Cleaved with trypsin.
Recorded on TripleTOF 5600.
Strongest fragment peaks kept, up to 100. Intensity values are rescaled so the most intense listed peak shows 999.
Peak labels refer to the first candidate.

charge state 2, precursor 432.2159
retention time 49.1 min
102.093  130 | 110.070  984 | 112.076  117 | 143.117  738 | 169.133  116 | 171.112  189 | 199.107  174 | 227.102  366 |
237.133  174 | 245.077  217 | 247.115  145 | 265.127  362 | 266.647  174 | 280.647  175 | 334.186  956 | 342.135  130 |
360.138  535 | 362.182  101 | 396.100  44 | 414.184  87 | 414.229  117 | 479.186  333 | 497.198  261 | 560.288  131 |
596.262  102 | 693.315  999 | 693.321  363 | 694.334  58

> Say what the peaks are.
360.14: y3 +PED | 497.20: y4 +H | 596.26: y5 +V | 693.32: y6 +P | 171.11: b2 +AV | 245.08: y2-H2O | 342.14: y3-H2O | 479.19: y4-H2O | 143.12: a2 | 199.11: int PE-CO | 227.10: int PE | 237.13: int VH | 334.19: int PVH | 110.07: imm. H

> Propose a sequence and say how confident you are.
AVPVHPED
Confidence: 0.99
Close rivals: n/a

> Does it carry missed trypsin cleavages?
No, none.

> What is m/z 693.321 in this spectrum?
The ion y6 accounts for m/z 693.321: the last 6 residues (PVHPED), charge 1+.